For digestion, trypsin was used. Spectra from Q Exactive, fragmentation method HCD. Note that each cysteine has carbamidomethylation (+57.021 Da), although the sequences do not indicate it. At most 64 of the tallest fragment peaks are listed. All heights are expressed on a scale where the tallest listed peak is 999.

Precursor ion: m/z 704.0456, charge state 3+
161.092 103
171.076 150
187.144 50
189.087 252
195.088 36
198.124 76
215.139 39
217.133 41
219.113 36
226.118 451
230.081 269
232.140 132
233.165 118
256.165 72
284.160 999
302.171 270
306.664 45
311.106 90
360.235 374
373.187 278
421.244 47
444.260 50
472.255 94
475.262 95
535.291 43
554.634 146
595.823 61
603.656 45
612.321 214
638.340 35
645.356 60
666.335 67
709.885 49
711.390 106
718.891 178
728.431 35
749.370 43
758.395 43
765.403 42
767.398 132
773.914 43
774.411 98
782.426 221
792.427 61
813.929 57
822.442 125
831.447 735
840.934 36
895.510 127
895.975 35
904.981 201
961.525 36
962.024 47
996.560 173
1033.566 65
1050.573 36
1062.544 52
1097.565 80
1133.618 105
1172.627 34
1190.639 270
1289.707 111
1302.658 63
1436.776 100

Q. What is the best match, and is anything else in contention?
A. STIFPQFVGHTIAVHDGRK
Reliability: near certain, 99%
Not ruled out: -

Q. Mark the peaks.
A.
- b3-H2O, 284.160
- y15++, 831.447
- internal-PQ, 226.118
- y3, 360.235
- internal-FPQ, 373.187
- b3, 302.171
- y11, 1190.639
- b2, 189.087
- y7, 782.426
- y5, 612.321
- y16++, 904.981
- y13++, 718.891
- y9, 996.560
- b2-H2O, 171.076
- y8, 895.510
- y15-H2O++, 822.442
- y12, 1289.707
- y6, 711.390
- y10, 1133.618
- a2, 161.092
- y13, 1436.776
- y14-NH3++, 774.411
- y4, 475.262
- internal-PQFV, 472.255
- internal-PQ-CO, 198.124
- internal-PQFVGH, 666.335
- y11++, 595.823
- y12++, 645.356
- internal-TI-CO, 187.144
- y13-H2O++, 709.885
- y17++ 13C, 962.024
- y16+++, 603.656
- y5++, 306.664
- y14-H2O++, 773.914
- y7-NH3, 765.403
- internal-TI, 215.139
- internal-GH, 195.088
- y17++, 961.525
- y16-H2O++, 895.975
- y11-H2O, 1172.627